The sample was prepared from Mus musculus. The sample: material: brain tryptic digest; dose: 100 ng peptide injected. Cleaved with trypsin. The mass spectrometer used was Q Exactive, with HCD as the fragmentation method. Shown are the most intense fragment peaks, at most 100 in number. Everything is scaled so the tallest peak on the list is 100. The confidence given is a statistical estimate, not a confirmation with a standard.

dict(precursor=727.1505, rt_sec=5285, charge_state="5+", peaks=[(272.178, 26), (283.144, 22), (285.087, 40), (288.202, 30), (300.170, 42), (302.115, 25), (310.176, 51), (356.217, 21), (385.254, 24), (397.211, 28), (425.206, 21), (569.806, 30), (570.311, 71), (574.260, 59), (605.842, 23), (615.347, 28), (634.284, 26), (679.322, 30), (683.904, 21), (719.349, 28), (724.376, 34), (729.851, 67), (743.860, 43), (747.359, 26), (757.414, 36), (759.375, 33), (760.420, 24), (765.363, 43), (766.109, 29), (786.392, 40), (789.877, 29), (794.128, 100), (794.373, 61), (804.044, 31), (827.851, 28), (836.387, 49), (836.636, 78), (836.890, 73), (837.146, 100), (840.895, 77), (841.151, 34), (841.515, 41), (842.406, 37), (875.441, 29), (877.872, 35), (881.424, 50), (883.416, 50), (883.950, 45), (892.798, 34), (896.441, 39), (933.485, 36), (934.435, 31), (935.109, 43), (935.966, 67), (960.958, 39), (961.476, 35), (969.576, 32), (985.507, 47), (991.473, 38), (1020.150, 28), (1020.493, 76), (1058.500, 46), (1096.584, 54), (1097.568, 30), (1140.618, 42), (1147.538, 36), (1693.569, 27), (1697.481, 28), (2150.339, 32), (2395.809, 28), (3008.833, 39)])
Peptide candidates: {"SALWDSGLDYLHGTGHGVGSFLN[Deamidated]VHEGPC[Carbamidomethyl]GISYK": "75%"}
Neutral mass: 3630.716 Da
Interpreted peaks: y2 at 310.176 | y3 at 397.211 | y10^2 at 574.260 | y8 at 881.424 | y16^2 at 883.416 | y25^3 at 896.441 | y18^2 at 961.476 | y28^3 at 991.473 | y29^3 at 1020.493 | y20^2 at 1058.500 | y10 at 1147.538